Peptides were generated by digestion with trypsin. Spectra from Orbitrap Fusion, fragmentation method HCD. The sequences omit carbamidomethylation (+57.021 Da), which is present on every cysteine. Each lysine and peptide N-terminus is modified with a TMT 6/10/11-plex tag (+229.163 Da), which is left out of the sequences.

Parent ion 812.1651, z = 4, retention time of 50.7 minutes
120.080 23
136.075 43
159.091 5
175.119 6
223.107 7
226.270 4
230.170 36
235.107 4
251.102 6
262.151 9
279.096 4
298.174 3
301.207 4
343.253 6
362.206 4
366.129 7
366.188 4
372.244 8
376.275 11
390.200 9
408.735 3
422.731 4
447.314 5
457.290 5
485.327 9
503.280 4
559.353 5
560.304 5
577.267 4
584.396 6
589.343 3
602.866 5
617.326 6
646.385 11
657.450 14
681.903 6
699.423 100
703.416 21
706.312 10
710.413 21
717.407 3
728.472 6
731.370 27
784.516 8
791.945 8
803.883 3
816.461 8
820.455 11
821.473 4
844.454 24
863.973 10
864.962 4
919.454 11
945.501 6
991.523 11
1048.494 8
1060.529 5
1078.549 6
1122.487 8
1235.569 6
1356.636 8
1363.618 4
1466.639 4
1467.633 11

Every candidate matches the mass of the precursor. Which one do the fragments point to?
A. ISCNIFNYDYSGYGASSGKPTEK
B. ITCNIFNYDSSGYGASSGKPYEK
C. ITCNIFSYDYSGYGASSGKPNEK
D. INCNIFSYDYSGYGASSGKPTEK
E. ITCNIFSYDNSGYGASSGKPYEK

Answer: D
b and y ions matched to peaks: 14 for A, 2 for B, 2 for C, 18 for D and 2 for E.

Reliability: 0.99
Assigned peaks:
y1+	376.275
y4+	703.416
y6++	559.353
y7++	602.866
y8++	646.385
y9++	681.903
y10++	710.413
y11++	791.945
y12++	820.455
y13++	863.973
y14++	945.501
b1+	343.253
b3+	617.326
b4+	731.370
b5+	844.454
b6+	991.523
b7+	1078.549
b9+	1356.636
a5+	816.461
internal SY-CO	223.107
internal FS	235.107
internal SY	251.102
internal YD	279.096
internal SYD	366.129
immonium F	120.080
immonium Y	136.075
cleaved tag	230.170